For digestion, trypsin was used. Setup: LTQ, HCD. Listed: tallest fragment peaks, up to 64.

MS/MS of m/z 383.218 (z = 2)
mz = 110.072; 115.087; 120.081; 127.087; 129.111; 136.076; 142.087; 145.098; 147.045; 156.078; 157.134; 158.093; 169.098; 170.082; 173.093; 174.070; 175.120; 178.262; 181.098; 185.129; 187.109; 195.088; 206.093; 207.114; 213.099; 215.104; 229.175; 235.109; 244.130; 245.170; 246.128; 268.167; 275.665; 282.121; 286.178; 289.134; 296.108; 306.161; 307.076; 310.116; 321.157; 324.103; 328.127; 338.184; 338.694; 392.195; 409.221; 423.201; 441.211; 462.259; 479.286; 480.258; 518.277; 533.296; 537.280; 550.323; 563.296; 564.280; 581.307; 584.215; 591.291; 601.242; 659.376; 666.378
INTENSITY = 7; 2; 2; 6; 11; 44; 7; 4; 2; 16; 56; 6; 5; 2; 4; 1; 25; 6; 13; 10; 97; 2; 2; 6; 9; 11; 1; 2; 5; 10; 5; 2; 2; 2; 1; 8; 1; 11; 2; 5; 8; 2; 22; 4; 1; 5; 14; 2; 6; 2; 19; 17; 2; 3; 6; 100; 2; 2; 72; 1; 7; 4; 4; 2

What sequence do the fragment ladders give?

In neutral form, the 2+ precursor at m/z 383.218 has a mass of 764.421 Da.

y fragments, read from the C-terminus, starting with one water and one proton (19.018):
y1 175.120: +156.102 = R
y2 338.184: +163.064 = Y
y3 409.221: +71.037 = A
y4 480.258: +71.037 = A
y5 581.307: +101.049 = T
What is left from the last y ion to MH+: 184.12 = possibly A + L/I

The b-ion series, read from the N-terminus, with a start of 1.007 (one proton):
b2 185.129: +184.122 = possibly A + L/I
b3 286.178: +101.049 = T

That gives <184.122>TAAYR; these steps do not settle the rest.

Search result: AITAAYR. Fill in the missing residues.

- AI: calculated 184.121, observed 184.122
The whole peptide comes to 764.418 Da, against 764.421 measured.

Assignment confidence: high
Assignments: 175.120 (y1) | 338.184 (y2) | 409.221 (y3) | 480.258 (y4) | 581.307 (y5) | 185.129 (b2) | 286.178 (b3) | 158.093 (y1-NH3) | 321.157 (y2-NH3) | 392.195 (y3-NH3) | 563.296 (y5-H2O) | 564.280 (y5-NH3) | 338.694 (y6-H2O++) | 268.167 (b3-H2O) | 157.134 (a2) | 244.130 (TAA internal) | 136.076 (imm(Y))